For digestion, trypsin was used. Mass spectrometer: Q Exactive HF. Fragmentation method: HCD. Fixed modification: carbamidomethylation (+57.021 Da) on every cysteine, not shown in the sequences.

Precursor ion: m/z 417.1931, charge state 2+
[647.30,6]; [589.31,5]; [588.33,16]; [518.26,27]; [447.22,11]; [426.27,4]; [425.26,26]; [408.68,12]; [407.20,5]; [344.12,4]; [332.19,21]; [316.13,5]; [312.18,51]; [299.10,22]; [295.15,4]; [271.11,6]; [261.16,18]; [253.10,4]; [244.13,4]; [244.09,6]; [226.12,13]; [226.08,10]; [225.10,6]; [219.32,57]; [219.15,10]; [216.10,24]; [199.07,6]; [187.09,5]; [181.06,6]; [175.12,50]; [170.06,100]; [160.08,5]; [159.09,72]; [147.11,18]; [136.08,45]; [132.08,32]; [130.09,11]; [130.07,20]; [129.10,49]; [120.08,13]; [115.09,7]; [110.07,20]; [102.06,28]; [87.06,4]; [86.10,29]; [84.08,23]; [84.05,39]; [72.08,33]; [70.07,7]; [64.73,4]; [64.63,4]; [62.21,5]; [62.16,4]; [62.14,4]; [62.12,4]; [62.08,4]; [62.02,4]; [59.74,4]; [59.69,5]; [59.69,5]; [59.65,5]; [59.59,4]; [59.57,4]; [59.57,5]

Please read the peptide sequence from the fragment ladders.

The precursor sits at m/z 417.1931 with charge 2+, so the neutral mass is 832.372 Da.

y ions read from the C-terminal end; the starting point is water plus a proton (19.018):
y1 147.11: +128.09 = K
y2 261.16: +114.05 = N
y3 332.19: +71.03 = A
y4 447.22: +115.03 = D
y5 518.26: +71.04 = A
y6 647.30: +129.04 = E
Going from the last y ion to the whole peptide (MH+): 186.08 = W

The spectrum is assigned to WEADANK, calculated mass 832.372 Da.

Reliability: 0.99
Identified fragments:
mz,ion
159.09,imm(W)
129.10,y1-H2O
84.05,imm(E-H2O)
102.06,imm(E)
518.26,y5
84.08,imm(K-NH3)
332.19,y3
147.11,y1
261.16,y2
408.68,precursor-NH3 2+
130.09,y1-NH3
447.22,y4
647.30,y6
316.13,b2
244.13,y2-NH3
87.06,imm(N)